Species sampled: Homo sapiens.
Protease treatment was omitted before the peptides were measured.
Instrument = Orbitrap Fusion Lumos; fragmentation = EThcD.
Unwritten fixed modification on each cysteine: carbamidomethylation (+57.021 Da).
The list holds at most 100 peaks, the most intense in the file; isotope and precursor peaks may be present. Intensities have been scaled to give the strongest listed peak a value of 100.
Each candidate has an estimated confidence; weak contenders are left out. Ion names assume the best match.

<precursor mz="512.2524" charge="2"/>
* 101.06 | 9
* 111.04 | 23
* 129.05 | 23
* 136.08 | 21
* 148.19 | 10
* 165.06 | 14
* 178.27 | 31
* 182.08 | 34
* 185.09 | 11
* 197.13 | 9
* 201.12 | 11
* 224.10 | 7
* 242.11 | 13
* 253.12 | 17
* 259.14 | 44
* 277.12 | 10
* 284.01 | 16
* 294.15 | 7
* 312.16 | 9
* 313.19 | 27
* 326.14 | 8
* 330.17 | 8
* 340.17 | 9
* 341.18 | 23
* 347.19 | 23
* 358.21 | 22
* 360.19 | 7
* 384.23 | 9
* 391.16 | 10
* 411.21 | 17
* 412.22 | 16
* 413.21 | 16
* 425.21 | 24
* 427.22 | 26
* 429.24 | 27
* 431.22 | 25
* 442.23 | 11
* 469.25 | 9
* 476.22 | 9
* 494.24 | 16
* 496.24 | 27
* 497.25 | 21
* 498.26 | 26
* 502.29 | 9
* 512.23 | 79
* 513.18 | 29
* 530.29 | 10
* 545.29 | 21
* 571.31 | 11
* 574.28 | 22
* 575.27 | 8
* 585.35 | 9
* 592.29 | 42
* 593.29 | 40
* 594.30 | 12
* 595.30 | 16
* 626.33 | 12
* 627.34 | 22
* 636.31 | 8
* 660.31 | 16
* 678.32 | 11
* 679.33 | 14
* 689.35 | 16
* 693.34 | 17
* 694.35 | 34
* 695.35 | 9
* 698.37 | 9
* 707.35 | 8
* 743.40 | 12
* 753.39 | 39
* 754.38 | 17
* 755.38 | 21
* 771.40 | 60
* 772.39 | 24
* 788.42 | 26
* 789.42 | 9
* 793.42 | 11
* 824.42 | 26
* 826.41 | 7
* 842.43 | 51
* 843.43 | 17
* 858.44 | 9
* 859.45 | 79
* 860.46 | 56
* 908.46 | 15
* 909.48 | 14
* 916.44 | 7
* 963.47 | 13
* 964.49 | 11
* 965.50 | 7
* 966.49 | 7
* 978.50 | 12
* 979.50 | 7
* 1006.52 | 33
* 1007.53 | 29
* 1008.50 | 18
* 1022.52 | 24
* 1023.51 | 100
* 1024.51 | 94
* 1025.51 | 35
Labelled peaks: 182.08 y1, 253.12 y2, 694.35 y6, 494.24 z4, 678.32 z6, 330.17 b3, 427.22 b4, 771.40 b7, 842.43 b8, 347.19 c3, 660.31 c6, 788.42 c7, 859.45 c8, 679.33 z6+H, 312.16 b3-H2O, 496.24 b5-H2O, 753.39 b7-H2O, 824.42 b8-H2O, 413.21 b8-NH3^2+, 858.44 c8-H, 743.40 a7, 1023.51 p, 442.23 int PSEK, 136.08 Imm-Y, 695.35 y6 M+1, 754.38 b7-H2O M+1, 772.39 b7 M+1, 789.42 c7 M+1, 843.43 b8 M+1, 860.46 c8 M+1, 1024.51 p M+1, 1025.51 p M+2
Candidate peptides:
1. ELSPSEKAY (90%)
Formula: C45H70N10O17 | Calculated monoisotopic mass: 1022.4920 Da | Precursor mass error: -1.8 ppm | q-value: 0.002 | Protein match: Short transient receptor potential channel 4 (TRPC4, Q9UBN4) | Protein positions: 28-36 | Neutral mass: 1022.490 Da | Order not shown by the fragments: E1-S3